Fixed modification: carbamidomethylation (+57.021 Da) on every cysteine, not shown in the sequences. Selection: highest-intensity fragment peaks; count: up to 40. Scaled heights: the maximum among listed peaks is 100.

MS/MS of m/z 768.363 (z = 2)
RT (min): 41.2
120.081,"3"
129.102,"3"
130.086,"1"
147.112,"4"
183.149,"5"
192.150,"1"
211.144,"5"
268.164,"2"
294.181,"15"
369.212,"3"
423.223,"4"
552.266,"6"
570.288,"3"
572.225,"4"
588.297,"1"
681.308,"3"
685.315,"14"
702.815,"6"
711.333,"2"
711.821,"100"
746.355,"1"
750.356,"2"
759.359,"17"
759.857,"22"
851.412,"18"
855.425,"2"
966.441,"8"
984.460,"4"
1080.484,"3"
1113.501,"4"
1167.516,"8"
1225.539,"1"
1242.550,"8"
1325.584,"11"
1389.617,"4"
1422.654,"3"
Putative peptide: IPGTSNN[+0.9840]GLEEEFK 99%
Formula: C66H102N16O26
Monoisotopic mass: 1534.7151 Da
Intensity explained: 95%
Bond coverage: 12 of 13
Source protein: Receptor-type tyrosine-protein phosphatase alpha (PTPRA, P18433)
Residues: 525-538
Taxon: Homo sapiens
Neutral mass: 1534.711 Da
Order not shown by the fragments: G8-L9
Fragment assignments: 120.081 immonium F; 129.102 y1-18; 130.086 y1-17; 147.112 y1; 183.149 a2; 211.144 b2; 268.164 b3; 294.181 y2; 369.212 b4; 423.223 y3; 552.266 y4; 570.288 b6; 681.308 y5; 685.315 b7; 702.815 y13-18^2+; 711.821 y13^2+; 759.359 parent-18^2+; 759.857 parent-17^2+; 851.412 y7; 855.425 b9; 966.441 y8; 984.460 b10; 1080.484 y9; 1113.501 b11; 1167.516 y10; 1242.550 b12; 1325.584 y12; 1389.617 b13

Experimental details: The biological material was derived from Homo sapiens. The protease here was trypsin. These are HCD spectra.